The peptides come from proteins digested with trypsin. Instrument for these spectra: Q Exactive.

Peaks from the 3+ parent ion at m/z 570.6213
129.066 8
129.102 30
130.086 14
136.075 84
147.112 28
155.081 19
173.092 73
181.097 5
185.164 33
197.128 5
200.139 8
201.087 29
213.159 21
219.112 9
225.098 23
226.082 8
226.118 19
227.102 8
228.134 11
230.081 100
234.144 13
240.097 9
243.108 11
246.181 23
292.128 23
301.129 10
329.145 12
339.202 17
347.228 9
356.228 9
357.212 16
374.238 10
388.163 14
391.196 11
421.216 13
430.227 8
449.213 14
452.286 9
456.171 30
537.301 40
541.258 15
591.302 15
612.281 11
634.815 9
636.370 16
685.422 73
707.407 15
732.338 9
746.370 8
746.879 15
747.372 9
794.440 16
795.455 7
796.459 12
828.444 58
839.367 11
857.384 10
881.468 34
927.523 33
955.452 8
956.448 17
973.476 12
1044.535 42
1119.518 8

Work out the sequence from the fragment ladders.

A precursor at m/z 570.6213 with charge 3+ means a neutral mass of 1708.842 Da.

Take water plus a proton (19.018) as the start and read the y series from the C-terminus:
y1 147.112: +128.094 = K
y2 246.181: +99.069 = V
y3 374.238: +128.057 = Q
y4 537.301: +163.063 = Y
y5 636.370: +99.069 = V
y6 707.407: +71.037 = A
y7 794.440: +87.033 = S
y8 881.468: +87.028 = S
y9 1044.535: +163.067 = Y
Subtract the last y ion from the whole peptide (MH+): 665.31 = an unread stretch

b series (read from the N-terminus; start 1.007, a proton):
b2 201.087: +200.080 = a gap that could be A + E
b3 329.145: +128.058 = Q

Joining the ladders at b 329.145 and y 1044.535: 337.18 = an unread stretch

Result: (200.080 Da)Q(337.18 Da)YSSAVYQVK, incomplete where a mass is shown.

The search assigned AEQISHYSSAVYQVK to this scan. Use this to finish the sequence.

200.080: AE, 200.080 by calculation
337.18: ISH, 337.175 by calculation
The peptide's calculated mass is 1708.842 Da.

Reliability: 0.99
Ions assigned: y1-H2O+ 129.10, y1-NH3+ 130.09, imm(Y) 136.08, y1+ 147.11, a2+ 173.09, b2+ 201.09, y2+ 246.18, b3+ 329.15, y3-H2O+ 356.23, y3-NH3+ 357.21, y3+ 374.24, int SHY 388.16, int VYQ 391.20, y4+ 537.30, y10++ 591.30, y11++ 634.82, y5+ 636.37, y6+ 707.41, y13-NH3++ 746.88, y7+ 794.44, y8+ 881.47, y9+ 1044.54